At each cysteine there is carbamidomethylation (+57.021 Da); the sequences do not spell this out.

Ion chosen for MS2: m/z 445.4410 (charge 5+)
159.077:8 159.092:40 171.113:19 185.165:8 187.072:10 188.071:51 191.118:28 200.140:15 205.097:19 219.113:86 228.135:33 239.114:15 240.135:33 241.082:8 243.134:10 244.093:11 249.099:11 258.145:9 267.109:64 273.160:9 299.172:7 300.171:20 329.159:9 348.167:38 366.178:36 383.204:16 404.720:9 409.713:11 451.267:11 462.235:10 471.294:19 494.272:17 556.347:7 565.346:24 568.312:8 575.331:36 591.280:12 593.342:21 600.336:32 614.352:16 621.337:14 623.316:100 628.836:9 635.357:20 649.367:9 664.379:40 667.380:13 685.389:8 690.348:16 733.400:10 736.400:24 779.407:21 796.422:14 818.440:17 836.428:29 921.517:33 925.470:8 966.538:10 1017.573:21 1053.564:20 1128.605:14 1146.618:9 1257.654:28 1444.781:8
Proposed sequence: HEVKVADGLQEAKKVEEKW (high, 99%)
Modified residues: none
Molecular formula: C99H159N27O31
Calculated monoisotopic mass: 2222.1695 Da
Precursor error: -0.4 ppm
Bond coverage: 14 of 18
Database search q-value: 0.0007
Protein: ATP synthase subunit d, mitochondrial (atp-5, Q17763)
Taxon: Caenorhabditis elegans
Residues the ladder does not order: H1-E2, L9-Q10, A12-K13, E17-K18
Ions assigned: b2+ (267.109); imm(W) (159.092); b6+ (664.379); b3-H2O+ (348.167); b5-H2O+ (575.331); b3+ (366.178); EK-H2O internal (240.135); b8+ (836.428); y10-NH3+ (1257.654); a5+ (565.346); b5+ (593.342); y8+ (1017.573); b7+ (779.407); y1+ (205.097); VA internal (171.113); b4+ (494.272); y6+ (818.440); y5+ (690.348); AK internal (200.140); a2+ (239.114); y9-H2O+ (1128.605); y4+ (591.280); b2-H2O+ (249.099); ADG internal (244.093); b8-H2O++ (409.713); y3+ (462.235); AD internal (187.072); y9+ (1146.618); EK internal (258.145); y10-H2O++ (628.836); y12+ (1444.781); AD-CO internal (159.077); GLQ internal (299.172)

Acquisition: Sample source (organism): Caenorhabditis elegans. Sample details: strain: syp-4::ha(ie29); gfp::cosa-1(meIs8); genotype: HA-tagged SYP-4, GFP-tagged COSA-1; material: meiotic nuclei from germline; time: young adult (48 hours after L1); medium: peptone-enriched nematode growth medium with E. coli OP50; treatment: bait: anti-HA antibody (SYP-4::HA); extract: anti-HA immunoprecipitation, in-gel digestion. Proteins were cut into peptides with chymotrypsin.